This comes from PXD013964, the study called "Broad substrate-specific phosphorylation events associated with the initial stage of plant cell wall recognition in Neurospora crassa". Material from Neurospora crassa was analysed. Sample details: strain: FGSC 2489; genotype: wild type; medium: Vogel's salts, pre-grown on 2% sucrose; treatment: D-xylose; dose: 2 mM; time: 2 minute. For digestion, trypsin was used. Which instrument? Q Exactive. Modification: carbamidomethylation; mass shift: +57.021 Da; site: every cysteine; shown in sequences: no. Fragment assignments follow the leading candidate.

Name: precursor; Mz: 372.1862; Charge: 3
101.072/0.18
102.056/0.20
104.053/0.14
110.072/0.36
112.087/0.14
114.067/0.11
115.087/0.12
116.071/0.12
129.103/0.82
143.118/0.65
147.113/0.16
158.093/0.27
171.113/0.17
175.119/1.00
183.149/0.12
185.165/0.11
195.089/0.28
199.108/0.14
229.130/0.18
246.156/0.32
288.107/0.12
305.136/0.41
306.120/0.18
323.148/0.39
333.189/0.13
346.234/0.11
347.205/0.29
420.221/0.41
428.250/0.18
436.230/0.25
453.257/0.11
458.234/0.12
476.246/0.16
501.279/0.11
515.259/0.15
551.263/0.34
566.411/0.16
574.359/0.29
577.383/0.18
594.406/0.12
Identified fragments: imm Q 101.07 | imm M 104.05 | imm H 110.07 | imm R-NH3 112.09 | y1-NH3+ 158.09 | y1+ 175.12 | b2+ 195.09 | y2-NH3+ 229.13 | y2+ 246.16 | b3-H2O+ 305.14 | b3-NH3+ 306.12 | b3+ 323.15 | y3+ 333.19 | y4+ 420.22 | b4+ 436.23 | y5+ 551.26
Interpretation: HGQLQMSSAR [0.99]
Modified residues: none | Monoisotopic mass: 1113.5349 Da | Precursor mass error: +1.7 ppm | Intensity explained: 51% | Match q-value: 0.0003 | Protein match: UTP--glucose-1-phosphate uridylyltransferase (NCU02797, Q7SEL5) | Position in protein: 427-436